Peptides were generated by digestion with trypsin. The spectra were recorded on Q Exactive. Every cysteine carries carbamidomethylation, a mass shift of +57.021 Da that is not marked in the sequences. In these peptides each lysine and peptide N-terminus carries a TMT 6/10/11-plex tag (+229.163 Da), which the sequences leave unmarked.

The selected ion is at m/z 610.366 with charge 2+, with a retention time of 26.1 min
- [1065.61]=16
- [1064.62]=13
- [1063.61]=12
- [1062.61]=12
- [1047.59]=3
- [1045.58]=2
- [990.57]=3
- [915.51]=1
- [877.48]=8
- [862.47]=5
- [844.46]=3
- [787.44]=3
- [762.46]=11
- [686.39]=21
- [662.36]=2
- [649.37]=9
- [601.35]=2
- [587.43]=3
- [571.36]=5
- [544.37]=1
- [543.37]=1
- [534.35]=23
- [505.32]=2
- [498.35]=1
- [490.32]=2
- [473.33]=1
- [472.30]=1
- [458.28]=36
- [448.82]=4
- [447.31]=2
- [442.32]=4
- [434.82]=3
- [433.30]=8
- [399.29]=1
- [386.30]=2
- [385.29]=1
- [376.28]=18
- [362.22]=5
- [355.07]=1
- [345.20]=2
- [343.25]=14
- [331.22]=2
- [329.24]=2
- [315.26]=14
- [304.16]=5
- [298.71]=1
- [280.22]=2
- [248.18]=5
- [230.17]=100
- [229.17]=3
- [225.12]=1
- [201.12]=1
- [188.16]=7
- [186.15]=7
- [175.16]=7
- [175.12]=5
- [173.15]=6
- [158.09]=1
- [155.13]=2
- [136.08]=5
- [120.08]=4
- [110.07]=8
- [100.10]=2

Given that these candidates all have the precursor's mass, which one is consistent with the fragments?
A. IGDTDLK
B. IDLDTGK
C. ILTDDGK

B, that is, IDLDTGK.

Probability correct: 99%
Peak labels: 230.17 -> tag ion; 315.26 -> a1+; 343.25 -> b1+; 376.28 -> y1+; 433.30 -> y2+; 458.28 -> b2+; 534.35 -> y3+; 543.37 -> a3+; 571.36 -> b3+; 649.37 -> y4+; 686.39 -> b4+; 762.46 -> y5+; 787.44 -> b5+; 844.46 -> b6+; 877.48 -> y6+